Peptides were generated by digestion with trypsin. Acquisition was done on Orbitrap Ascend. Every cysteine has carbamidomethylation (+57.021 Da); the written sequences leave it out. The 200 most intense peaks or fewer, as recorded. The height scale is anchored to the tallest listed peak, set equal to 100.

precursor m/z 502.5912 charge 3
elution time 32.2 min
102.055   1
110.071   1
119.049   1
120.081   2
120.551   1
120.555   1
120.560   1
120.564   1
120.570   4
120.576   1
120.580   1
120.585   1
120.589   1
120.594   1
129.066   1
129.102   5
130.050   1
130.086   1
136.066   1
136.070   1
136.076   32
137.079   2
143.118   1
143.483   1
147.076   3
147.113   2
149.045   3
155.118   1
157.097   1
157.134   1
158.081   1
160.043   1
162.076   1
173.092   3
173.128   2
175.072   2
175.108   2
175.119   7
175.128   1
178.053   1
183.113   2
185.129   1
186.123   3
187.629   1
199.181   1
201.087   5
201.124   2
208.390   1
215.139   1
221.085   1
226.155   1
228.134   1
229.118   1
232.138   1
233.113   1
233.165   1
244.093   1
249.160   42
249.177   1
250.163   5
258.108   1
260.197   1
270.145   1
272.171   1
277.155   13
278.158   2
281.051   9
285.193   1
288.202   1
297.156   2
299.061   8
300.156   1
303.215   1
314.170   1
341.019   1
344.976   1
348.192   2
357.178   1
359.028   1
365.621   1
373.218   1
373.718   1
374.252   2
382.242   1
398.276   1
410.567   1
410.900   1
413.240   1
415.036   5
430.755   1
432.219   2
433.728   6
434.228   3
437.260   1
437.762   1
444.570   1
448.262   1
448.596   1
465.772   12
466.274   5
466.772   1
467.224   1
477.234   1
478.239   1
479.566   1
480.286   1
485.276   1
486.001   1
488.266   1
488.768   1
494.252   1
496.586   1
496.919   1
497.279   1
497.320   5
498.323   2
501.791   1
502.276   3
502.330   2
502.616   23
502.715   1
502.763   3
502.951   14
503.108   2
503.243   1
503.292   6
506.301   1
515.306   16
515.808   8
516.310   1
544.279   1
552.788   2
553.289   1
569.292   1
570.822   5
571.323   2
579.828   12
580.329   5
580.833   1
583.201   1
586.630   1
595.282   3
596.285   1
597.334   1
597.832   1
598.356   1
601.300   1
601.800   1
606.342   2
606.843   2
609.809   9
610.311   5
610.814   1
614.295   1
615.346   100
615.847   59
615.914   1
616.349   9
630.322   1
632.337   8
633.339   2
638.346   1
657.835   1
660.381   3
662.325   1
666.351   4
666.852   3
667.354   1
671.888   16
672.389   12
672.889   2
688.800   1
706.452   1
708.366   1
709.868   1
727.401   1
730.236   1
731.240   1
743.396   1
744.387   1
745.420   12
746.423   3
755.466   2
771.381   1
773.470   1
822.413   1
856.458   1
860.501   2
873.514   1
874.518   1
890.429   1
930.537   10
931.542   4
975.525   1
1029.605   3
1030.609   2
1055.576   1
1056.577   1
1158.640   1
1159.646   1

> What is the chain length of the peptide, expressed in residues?
Residue count: 13.

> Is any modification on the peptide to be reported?
No, none to report.

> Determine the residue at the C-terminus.
Arginine, written R.

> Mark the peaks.
  175.119 y1 +R
  272.171 y2 +P
  497.320 y4 +PK
  660.381 y5 +Y
  773.470 y6 +L
  860.501 y7 +S
  430.755 y7++
  975.525 y8 +D
  488.266 y8++
  552.788 y9++ +E
  609.809 y10++ +N
  666.351 y11++ +L
  444.570 y11+++
  709.868 y12++ +S
  175.072 b2 +SS
  544.279 y9-NH3++
  601.300 y10-NH3++
  657.835 y11-NH3++
  270.145 b3-H2O
  147.076 a2
  496.586 precursor-H2O+++
  496.919 precursor-NH3+++
  357.178 LNE internal
  102.055 imm E
  136.076 imm Y
  137.079 imm Y isotope
  488.768 y8++ isotope
  498.323 y4 isotope
  553.289 y9++ isotope
  601.800 y10-NH3++ isotope
  610.311 y10++ isotope
  610.814 y10++ 2nd isotope
  666.852 y11++ isotope
  667.354 y11++ 2nd isotope

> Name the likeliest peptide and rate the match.
SSLNEDSLYPKPR
Probability correct: 99%
Lower-ranked matches: none